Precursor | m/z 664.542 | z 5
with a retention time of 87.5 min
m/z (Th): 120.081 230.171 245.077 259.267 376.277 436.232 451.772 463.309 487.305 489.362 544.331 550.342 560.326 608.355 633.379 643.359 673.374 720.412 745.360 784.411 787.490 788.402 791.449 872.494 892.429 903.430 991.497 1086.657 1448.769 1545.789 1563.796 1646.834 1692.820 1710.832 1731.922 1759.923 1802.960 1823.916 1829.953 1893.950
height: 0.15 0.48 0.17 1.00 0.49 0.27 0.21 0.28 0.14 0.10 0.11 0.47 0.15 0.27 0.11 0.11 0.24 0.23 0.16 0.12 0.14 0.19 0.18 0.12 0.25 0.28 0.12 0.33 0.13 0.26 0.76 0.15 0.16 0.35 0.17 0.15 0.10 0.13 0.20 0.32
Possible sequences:
1. [TMT6plex]-VSAGEDDTSK[TMT6plex]DM[Oxidation]LALVDELASM[Oxidation]SSK[TMT6plex] (almost certain, 99%)
Mods: a TMT 6/10/11-plex tag on the N-terminus, a TMT 6/10/11-plex tag on K10, oxidation on M12, oxidation on M22 and a TMT 6/10/11-plex tag on K25 | Formula: C130[13C]12H239N30[15N]3O52S2 | Explained intensity: 59% | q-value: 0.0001 | Source protein: NADH dehydrogenase (ahpF, P42974) | Observed mass: 3317.674 Da
Fragment matches: 230.17 (cleaved tag) | 245.08 (ED internal) | 376.28 (y1) | 463.31 (y2) | 487.31 (b3) | 544.33 (b4) | 550.34 (y3) | 560.33 (SK[TMT6plex]D internal) | 633.38 (y4-CH4SO) | 673.37 (b5) | 720.41 (y5-CH4SO) | 784.41 (y5) | 788.40 (b6) | 791.45 (y6-CH4SO) | 903.43 (b7) | 1448.77 (b10) | 1545.79 (b11-H2O) | 1563.80 (b11) | 1646.83 (b12-CH4SO) | 1692.82 (b12-H2O) | 1710.83 (b12) | 1759.92 (b13-CH4SO) | 1823.92 (b13)

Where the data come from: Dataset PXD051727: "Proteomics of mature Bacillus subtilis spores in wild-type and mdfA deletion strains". Sample source (organism): Bacillus subtilis PY79. Sample conditions: strain: PY79; material: mature spores; extract: high pH reversed-phase peptide fraction; fraction: 3. Digest: trypsin. Source instrument: Orbitrap Fusion.